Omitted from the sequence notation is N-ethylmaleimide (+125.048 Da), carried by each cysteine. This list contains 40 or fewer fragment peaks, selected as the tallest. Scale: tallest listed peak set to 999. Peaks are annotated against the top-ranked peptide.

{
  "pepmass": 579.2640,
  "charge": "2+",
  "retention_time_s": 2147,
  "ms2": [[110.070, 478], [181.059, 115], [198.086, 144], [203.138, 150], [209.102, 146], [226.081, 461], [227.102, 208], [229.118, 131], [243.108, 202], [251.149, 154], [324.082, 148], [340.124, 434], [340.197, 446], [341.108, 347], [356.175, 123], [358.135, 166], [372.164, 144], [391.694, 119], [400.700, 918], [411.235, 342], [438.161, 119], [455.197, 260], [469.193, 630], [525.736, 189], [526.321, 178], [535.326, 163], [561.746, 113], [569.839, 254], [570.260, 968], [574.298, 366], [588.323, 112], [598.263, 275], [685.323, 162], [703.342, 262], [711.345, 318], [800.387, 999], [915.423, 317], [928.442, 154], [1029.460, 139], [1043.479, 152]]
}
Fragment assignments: 203.14 [y2], 340.20 [y3], 411.24 [y4], 574.30 [y5], 703.34 [y6], 800.39 [y7], 400.70 [y7++], 915.42 [y8], 1029.46 [y9], 243.11 [b2], 358.14 [b3], 685.32 [y6-H2O], 391.69 [y7-H2O++], 226.08 [b2-NH3], 340.12 [b3-H2O], 341.11 [b3-NH3], 438.16 [b4-NH3], 469.19 [b8-H2O++], 525.74 [b9-H2O++], 570.26 [parent-H2O++], 209.10 [int. AH], 227.10 [int. PE], 251.15 [int. HL], 372.16 [int. YAH], 598.26 [int. PEYAH], 711.35 [int. PEYAHL], 110.07 [imm(H)]
Assignment: QNDPEYAHLA
Chance of being right: 0.99
Chemical formula: C50H72N14O18 | Calculated mass: 1156.5149 Da | Precursor mass error: -1.3 ppm | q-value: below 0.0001

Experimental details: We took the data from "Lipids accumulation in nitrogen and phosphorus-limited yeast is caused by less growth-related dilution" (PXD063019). Species in the dataset: Yarrowia lipolytica and Rhodotorula toruloides. Recorded for this sample: strain: IFO0880; material: cells; method: label-free data-dependent acquisition, Orbitrap Fusion Lumos. The proteins underwent trypsin digestion. Precursor fragmentation: HCD.